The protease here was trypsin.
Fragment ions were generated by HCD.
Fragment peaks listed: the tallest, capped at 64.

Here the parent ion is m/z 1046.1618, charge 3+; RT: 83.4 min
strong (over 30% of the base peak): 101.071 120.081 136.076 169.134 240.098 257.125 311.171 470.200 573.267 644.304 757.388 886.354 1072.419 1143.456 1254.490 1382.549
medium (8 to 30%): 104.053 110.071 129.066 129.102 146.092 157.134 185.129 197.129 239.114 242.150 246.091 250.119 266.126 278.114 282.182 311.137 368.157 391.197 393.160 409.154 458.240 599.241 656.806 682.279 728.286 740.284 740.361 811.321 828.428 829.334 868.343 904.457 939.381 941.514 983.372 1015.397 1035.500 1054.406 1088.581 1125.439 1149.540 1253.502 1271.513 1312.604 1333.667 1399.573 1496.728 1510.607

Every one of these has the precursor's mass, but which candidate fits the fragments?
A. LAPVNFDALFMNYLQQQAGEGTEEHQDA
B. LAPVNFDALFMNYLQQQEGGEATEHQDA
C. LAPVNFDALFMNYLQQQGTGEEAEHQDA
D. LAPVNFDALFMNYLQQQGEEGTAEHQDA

Pick A, LAPVNFDALFMNYLQQQAGEGTEEHQDA.

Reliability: 90%
Peak assignments: immonium Y 136.076; y10 1072.419; y11 1143.456; y8 886.354; y4 470.200; immonium F 120.081; b7 757.388; int PVN 311.171; int PVNFD 573.267; int QQ 257.125; int PV-CO 169.134; int PVNFDA 644.304; y12-NH3 1254.490; y13-NH3 1382.549; immonium Q 101.071; immonium H 110.071; immonium M 104.053; b9 941.514; int PV 197.129; y8-H2O 868.343; y10-H2O 1054.406; y14-NH3 1510.607; b10 1088.581; y5 599.241; int MN 246.091; int LQ 242.150; int PVNF 458.240; y6 728.286; b8 828.428; y12 1271.513; b7-NH3 740.361; a2 157.134; y9 1015.397; int HQ 266.126; int NY-CO 250.119; y13 1399.573; y7-H2O 811.321; b12 1333.667; y7 829.334; int MNY 409.154; int AG 129.066; int NYL 391.197; b2 185.129; int FMN 393.160; b3 282.182; y12-H2O 1253.502; y11-H2O 1125.439; b13 1496.728; int NY 278.114